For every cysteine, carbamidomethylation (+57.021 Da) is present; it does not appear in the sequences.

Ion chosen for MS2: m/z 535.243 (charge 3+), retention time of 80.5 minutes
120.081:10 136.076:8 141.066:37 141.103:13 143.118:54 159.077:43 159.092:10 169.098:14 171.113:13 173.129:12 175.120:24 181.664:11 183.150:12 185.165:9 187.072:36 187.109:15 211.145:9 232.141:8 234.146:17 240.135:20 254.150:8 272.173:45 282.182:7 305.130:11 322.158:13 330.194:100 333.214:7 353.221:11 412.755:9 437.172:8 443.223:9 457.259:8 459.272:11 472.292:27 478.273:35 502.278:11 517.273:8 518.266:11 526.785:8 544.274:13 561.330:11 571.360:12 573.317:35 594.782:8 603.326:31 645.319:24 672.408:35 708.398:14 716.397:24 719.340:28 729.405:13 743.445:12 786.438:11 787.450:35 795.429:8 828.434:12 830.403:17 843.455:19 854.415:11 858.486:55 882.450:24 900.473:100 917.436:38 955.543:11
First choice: GEAGTGDVSNATTHMR, probability 0.99
Modified residues: none | Elemental formula: C62H102N22O26S | Intensity explained: 16% | Bond coverage: 8 of 15 | From protein: Pyridoxal 5'-phosphate synthase subunit PdxS (pdxS, P9WII9) | Protein positions: 155-170 | Neutral mass: 1602.707 Da | Stretches of unproven order: G1-E2, A3-T5, G6-V8, N10-A11, H14-M15
Fragment annotation:
- 159.077: a2
- 917.436: y8
- 187.072: b2
- 175.120: y1
- 645.319: y5
- 830.403: y7
- 544.274: y4
- 443.223: y3
- 594.782: y11(2+)

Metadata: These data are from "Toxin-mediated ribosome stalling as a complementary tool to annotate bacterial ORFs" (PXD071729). Source organism: Mycobacterium tuberculosis H37Rv. The peptides result from digestion with trypsin. Instrument | Orbitrap Eclipse.